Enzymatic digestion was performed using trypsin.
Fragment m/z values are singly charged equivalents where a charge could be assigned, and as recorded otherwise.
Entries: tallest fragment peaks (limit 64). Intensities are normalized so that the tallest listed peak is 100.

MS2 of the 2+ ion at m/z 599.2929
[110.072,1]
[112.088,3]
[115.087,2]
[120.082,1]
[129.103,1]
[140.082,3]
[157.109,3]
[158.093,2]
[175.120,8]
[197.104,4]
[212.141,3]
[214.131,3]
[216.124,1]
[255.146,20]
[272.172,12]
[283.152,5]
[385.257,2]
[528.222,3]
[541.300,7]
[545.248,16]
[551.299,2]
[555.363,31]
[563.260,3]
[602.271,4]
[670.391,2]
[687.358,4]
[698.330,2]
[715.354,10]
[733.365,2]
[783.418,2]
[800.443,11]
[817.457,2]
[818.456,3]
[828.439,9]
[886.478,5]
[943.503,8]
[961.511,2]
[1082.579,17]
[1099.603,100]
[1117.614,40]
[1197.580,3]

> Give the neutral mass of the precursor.
Multiplying (m/z − 1.00728) by 2 gives a neutral mass of 1196.571 Da.

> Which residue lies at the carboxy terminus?
That is arginine (R).

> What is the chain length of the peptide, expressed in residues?
Residues: 10.

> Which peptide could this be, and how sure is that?
RGS(ph)FDGLIPR
Probability correct: 99%

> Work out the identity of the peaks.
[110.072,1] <?>
[112.088,3] <imm R-NH3>
[115.087,2] <?>
[120.082,1] <imm F>
[129.103,1] <?>
[140.082,3] <?>
[157.109,3] <y1-H2O>
[158.093,2] <y1-NH3>
[175.120,8] <y1>
[197.104,4] <b2-NH3>
[212.141,3] <?>
[214.131,3] <b2>
[216.124,1] <?>
[255.146,20] <y2-NH3>
[272.172,12] <y2>
[283.152,5] <b3-H3PO4>
[385.257,2] <y3>
[528.222,3] <?>
[541.300,7] <?>
[545.248,16] <b5-H3PO4>
[551.299,2] <?>
[555.363,31] <y5>
[563.260,3] <?>
[602.271,4] <b6-H3PO4>
[670.391,2] <y6>
[687.358,4] <?>
[698.330,2] <?>
[715.354,10] <b7-H3PO4>
[733.365,2] <?>
[783.418,2] <?>
[800.443,11] <?>
[817.457,2] <y7>
[818.456,3] <?>
[828.439,9] <b8-H3PO4>
[886.478,5] <y8-H3PO4>
[943.503,8] <y9-H3PO4>
[961.511,2] <?>
[1082.579,17] <?>
[1099.603,100] <?>
[1117.614,40] <?>
[1197.580,3] <precursor>